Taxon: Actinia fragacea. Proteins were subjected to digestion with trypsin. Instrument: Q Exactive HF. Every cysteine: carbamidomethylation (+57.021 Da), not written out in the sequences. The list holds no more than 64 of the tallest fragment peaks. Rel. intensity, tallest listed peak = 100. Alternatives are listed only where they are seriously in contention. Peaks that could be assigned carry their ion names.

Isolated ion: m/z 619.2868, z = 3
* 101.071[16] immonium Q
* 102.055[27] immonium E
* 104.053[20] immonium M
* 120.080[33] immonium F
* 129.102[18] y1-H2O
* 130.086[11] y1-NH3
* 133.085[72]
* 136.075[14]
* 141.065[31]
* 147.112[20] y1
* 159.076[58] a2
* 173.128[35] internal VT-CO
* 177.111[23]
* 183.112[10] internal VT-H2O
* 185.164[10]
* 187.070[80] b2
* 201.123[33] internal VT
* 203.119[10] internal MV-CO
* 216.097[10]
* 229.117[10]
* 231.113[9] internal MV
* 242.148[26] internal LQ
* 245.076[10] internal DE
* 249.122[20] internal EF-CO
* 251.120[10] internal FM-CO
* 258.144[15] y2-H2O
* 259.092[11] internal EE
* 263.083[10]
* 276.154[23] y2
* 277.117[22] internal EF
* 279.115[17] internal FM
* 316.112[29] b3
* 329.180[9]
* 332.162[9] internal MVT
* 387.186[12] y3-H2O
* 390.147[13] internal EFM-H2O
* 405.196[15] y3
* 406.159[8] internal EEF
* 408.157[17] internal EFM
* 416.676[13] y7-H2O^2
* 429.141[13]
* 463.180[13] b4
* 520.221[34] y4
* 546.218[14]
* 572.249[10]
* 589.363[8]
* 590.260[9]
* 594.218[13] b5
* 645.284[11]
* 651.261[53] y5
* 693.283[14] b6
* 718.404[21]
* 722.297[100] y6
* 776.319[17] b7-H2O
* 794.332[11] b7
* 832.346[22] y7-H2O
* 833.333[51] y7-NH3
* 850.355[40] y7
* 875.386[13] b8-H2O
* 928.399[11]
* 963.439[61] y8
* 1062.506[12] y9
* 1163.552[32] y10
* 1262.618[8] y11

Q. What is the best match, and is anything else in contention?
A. GEEFMVTVLQAMDEEK - confident, 99%

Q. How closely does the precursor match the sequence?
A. The deviation from the calculated m/z of 619.2866 is +0.3 ppm.

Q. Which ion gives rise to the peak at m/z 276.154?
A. Ion: y2. m/z: 276.154. Corresponds to the last 2 residues (EK), charge 1+.

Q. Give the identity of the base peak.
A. The peak at m/z 722.297 belongs to y6, i.e. the last 6 residues (AMDEEK), charge 1+.

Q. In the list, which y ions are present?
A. y1, y2, y3, y4, y5, y6, y7, y8, y9, y10 and y11.